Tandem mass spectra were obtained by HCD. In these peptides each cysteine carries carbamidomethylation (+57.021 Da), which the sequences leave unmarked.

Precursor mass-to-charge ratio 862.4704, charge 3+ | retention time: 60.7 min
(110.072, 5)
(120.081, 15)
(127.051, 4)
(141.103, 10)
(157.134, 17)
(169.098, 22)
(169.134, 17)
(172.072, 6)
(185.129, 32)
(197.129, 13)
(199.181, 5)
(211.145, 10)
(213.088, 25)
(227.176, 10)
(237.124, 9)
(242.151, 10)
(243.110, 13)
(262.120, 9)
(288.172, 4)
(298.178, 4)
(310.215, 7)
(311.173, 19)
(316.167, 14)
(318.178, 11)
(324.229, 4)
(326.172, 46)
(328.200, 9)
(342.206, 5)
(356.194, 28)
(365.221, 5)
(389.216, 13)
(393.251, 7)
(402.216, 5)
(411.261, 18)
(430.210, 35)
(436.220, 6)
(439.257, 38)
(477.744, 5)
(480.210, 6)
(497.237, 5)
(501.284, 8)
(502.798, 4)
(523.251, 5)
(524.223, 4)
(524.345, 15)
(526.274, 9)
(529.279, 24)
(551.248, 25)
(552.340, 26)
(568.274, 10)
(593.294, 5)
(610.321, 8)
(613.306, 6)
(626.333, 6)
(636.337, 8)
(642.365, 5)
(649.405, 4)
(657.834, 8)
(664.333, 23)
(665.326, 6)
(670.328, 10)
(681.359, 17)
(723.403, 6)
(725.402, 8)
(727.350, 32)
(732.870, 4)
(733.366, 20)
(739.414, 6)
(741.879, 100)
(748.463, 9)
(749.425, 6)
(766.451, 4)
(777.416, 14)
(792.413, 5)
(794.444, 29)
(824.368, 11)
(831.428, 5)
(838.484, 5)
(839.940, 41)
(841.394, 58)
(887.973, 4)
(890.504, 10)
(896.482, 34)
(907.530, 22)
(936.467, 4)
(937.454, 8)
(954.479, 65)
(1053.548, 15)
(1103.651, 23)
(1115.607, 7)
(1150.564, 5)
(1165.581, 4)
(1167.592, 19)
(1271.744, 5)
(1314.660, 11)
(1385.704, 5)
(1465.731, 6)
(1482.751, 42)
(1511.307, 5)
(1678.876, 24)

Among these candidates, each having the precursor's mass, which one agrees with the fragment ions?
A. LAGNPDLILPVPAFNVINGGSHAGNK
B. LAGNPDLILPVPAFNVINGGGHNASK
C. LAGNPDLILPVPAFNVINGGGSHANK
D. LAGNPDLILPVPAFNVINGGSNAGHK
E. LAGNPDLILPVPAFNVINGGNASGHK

A, LAGNPDLILPVPAFNVINGGSHAGNK. b and y ions matched: 29 for A, 26 for B, 26 for C, 27 for D and 26 for E.

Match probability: 99%
Annotation:
| m/z | ion |
|---|---|
| 318.178 | y3 |
| 389.216 | y4 |
| 526.274 | y5 |
| 613.306 | y6 |
| 670.328 | y7 |
| 727.350 | y8 |
| 841.394 | y9 |
| 954.479 | y10 |
| 477.744 | y10^2 |
| 1053.548 | y11 |
| 1167.592 | y12 |
| 1314.660 | y13 |
| 657.834 | y13^2 |
| 1385.704 | y14 |
| 1482.751 | y15 |
| 741.879 | y15^2 |
| 1678.876 | y17 |
| 839.940 | y17^2 |
| 896.482 | y18^2 |
| 1115.607 | y22^2 |
| 185.129 | b2 |
| 242.151 | b3 |
| 356.194 | b4 |
| 568.274 | b6 |
| 681.359 | b7 |
| 794.444 | b8 |
| 907.530 | b9 |
| 1103.651 | b11 |
| 1271.744 | b13 |
| 824.368 | y9-NH3 |
| 936.467 | y10-H2O |
| 937.454 | y10-NH3 |
| 1150.564 | y12-NH3 |
| 1465.731 | y15-NH3 |
| 732.870 | y15-H2O^2 |
| 733.366 | y15-NH3^2 |
| 831.428 | y17-NH3^2 |
| 887.973 | y18-NH3^2 |
| 436.220 | b5-NH3 |
| 551.248 | b6-NH3 |
| 664.333 | b7-NH3 |
| 777.416 | b8-NH3 |
| 890.504 | b9-NH3 |
| 157.134 | a2 |
| 328.200 | a4 |
| 766.451 | a8 |
| 141.103 | internal PA-CO |
| 169.098 | internal PA |
| 169.134 | internal PV-CO |
| 172.072 | internal GN |
| 197.129 | internal PV |
| 199.181 | internal LI-CO |
| 211.145 | internal LP |
| 213.088 | internal PD |
| 227.176 | internal LI |
| 243.110 | internal AGN |
| 262.120 | internal FN |
| 310.215 | internal LPV |
| 316.167 | internal PAF |
| 324.229 | internal ILP |
| 326.172 | internal PDL |
| 342.206 | internal DLI |
| 365.221 | internal PVPA |
| 430.210 | internal PAFN |
| 439.257 | internal PDLI |
| 529.279 | internal PAFNV |
| 552.340 | internal PDLIL |
| 626.333 | internal PVPAFN |
| 642.365 | internal PAFNVI |
| 110.072 | immonium H |
| 120.081 | immonium F |